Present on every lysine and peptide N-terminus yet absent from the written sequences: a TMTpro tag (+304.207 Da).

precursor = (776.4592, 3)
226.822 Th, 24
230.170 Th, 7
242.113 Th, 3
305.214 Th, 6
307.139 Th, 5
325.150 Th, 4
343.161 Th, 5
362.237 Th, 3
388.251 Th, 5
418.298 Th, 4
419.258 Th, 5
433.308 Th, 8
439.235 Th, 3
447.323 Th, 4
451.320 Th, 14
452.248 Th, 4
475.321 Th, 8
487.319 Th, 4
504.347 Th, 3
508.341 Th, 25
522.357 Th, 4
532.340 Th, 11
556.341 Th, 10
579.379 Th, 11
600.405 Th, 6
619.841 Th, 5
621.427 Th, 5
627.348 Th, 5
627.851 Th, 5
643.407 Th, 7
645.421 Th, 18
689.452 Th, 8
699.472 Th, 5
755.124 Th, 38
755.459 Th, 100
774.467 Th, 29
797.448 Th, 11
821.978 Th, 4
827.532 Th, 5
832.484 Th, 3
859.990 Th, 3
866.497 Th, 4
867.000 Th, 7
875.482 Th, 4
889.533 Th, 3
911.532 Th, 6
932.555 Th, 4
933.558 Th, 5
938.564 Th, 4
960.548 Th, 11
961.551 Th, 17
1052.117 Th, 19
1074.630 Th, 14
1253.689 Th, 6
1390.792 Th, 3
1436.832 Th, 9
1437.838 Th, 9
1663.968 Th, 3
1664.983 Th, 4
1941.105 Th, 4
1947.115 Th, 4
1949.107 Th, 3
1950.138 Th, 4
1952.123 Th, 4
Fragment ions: 451.320: y1 | 508.341: y2 | 621.427: y3 | 1436.832: y10 | 1663.968: y12 | 832.484: y12(2+) | 938.564: y14(2+) | 452.248: b1 | 433.308: y1-H2O | 487.319: b2-CH4SO | 600.405: b3-CH4SO | 699.472: b4-CH4SO | 827.532: b5-CH4SO | 755.124: precursor-CH4SO(3+) | 305.214: cleaved tag | 755.459: precursor-CH4SO(3+) isotope | 1437.838: y10 isotope | 1664.983: y12 isotope
Possible peptides:
1. M(+15.99)VIVQPLDLLNQIGK with a sodium ion in place of a proton (+21.982 Da); the site is not settled (0.40)
2. something unlisted (0.60)

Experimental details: The proteins had been digested by trypsin. Spectra were acquired on Orbitrap Fusion Lumos.